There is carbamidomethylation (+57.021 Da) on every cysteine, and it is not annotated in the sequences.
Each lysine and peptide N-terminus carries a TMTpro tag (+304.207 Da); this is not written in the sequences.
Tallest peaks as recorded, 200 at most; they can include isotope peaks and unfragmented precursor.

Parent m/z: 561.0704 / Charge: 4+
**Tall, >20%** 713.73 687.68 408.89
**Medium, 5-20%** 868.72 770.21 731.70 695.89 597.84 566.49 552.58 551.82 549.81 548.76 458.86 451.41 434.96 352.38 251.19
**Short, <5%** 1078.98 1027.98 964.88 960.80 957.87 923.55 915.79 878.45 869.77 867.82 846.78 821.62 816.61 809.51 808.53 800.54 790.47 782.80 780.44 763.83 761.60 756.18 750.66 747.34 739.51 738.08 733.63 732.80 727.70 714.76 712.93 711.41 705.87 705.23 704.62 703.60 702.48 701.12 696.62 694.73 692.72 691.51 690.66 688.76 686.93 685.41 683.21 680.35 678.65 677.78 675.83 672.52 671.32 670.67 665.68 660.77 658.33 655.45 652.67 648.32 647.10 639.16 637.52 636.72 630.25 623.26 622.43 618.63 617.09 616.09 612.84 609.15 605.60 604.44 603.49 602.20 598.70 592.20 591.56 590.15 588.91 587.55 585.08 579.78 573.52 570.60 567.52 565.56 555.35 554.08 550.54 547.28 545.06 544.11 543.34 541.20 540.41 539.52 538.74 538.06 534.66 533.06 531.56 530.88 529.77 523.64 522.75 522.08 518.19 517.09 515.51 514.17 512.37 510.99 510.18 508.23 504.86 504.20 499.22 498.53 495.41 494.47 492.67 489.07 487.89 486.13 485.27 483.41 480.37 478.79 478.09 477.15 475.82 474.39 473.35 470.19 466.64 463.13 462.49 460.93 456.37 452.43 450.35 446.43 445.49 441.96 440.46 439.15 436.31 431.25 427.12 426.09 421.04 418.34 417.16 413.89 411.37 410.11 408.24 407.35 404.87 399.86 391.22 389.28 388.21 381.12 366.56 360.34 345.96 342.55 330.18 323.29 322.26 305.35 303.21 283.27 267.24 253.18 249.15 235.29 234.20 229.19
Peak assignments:
- 713.73: b10 2+
- 408.89: y4 2+
- 687.68: y9 2+
- 352.38: y3 2+
- 434.96: b5 2+
- 770.21: b11 2+
- 451.41: y1
- 566.49: y2
- 597.84: b13 3+
- 731.70: b4
- 868.72: b5
- 605.60: b8 2+
- 639.16: y8 2+
- 756.18: y10 2+
- 452.43: y1 M+1
- 567.52: y2 M+1
- 732.80: b4 M+1
- 869.77: b5 M+1
Peptide candidates: {"IALEHPMLTDIHDK": "99%"}
PTMs: only the fixed ones
Calculated mass: 2240.2484 Da
Protein: Muskelin (MKLN1, Q9UL63)
Residues: 202-215
Order not fixed by the main ion series: I1-E4, M7-L8, T9-D10

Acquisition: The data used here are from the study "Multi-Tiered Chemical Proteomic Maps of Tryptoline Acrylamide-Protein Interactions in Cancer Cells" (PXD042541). Material from Homo sapiens was analysed. Proteolysis: trypsin. Fragmentation by CID. Fragment tolerance: 0.5 m/z.